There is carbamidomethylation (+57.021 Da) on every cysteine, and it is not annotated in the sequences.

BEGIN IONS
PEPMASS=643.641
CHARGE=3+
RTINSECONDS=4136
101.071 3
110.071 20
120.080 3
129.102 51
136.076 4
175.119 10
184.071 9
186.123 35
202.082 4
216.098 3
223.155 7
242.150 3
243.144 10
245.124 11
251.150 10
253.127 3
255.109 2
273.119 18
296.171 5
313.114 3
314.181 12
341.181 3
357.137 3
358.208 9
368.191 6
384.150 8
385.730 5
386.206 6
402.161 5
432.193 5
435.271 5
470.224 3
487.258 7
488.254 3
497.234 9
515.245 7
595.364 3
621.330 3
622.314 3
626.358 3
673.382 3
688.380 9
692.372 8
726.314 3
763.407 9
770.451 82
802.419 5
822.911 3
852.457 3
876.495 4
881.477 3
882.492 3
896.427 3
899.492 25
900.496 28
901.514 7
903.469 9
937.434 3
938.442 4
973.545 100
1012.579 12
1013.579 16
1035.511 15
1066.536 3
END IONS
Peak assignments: 175.119 y1, 296.171 y5++, 688.380 y6, 802.419 y7, 903.469 y8, 1066.536 y9, 822.911 y15++, 896.427 y16++, 726.314 b7, 432.193 b8++, 110.071 imm(H), 136.076 imm(Y)
Top candidate: HM(+15.99)GLVGDHYTNPMTLAR (very likely, 90%)
Modifications: oxidation on M2
Chemical formula: C82H129N25O25S2
Monoisotopic mass: 1927.9033 Da
Share of listed intensity explained: 12%
Backbone bonds with an ion: 9 of 16
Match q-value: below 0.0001
Precursor neutral mass: 1927.901 Da
Probable second peptide in the scan: AGGKPLAAADFLR/2 at m/z 643.87, with 314.181 b4, 435.271 y3, 621.330 y5, 692.372 y6, 763.407 y7, 852.457 b10, 876.495 y8, 973.545 y9

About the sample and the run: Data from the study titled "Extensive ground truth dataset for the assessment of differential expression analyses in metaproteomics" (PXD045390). Peptides were generated by digestion with trypsin. Measured on Orbitrap Exploris 480 (HCD).